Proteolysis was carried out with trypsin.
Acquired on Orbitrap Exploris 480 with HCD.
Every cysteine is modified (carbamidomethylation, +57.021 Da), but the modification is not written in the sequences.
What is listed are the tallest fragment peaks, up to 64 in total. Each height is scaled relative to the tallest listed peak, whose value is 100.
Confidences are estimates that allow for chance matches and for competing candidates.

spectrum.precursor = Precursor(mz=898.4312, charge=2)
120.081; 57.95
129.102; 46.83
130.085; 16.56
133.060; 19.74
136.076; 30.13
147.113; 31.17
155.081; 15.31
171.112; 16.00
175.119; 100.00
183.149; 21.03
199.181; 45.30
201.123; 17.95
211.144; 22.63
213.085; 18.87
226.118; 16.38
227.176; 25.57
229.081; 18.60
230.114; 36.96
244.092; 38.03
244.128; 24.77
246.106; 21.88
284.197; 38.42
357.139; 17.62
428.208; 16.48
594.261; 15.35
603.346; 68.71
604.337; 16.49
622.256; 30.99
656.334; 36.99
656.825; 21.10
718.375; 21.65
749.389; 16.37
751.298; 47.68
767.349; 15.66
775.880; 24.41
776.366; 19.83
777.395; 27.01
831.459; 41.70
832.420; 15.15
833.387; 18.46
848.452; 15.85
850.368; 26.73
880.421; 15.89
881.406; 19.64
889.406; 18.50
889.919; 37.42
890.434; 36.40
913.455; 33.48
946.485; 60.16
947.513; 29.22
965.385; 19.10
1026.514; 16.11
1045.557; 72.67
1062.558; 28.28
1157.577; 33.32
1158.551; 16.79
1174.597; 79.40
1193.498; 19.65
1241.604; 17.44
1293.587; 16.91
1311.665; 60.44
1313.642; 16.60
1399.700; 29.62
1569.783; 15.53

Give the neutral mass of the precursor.
In daltons, 1794.848, from (m/z − 1.00728) × 2.

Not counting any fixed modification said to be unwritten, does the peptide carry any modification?
Yes. To be listed: acetylation on the N-terminus.

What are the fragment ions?
- y1+, 175.119
- y5+, 603.346
- y6+, 718.375
- y7+, 831.459
- y8+, 946.485
- y9+, 1045.557
- y10+, 1174.597
- y11+, 1311.665
- y11++, 656.334
- b2+, 229.081
- b3+, 357.139
- b5+, 622.256
- b6+, 751.298
- b7+, 850.368
- b8+, 965.385
- b10+, 1193.498
- y10-NH3+, 1157.577
- y13-NH3++, 775.880
- y14-NH3++, 833.387
- a5+, 594.261
- prec-H2O++, 889.406
- prec-NH3++, 889.919
- internal II-CO, 199.181
- internal SI, 201.123
- internal II, 227.176
- internal DQ, 244.092

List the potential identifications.
(ac)-ADQQHEVDLDSIIDR (0.99)

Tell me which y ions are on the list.
y1, y5, y6, y7, y8, y9, y10 and y11.

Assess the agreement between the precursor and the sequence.
Against the calculated m/z of 898.4265, the error is +5.2 ppm.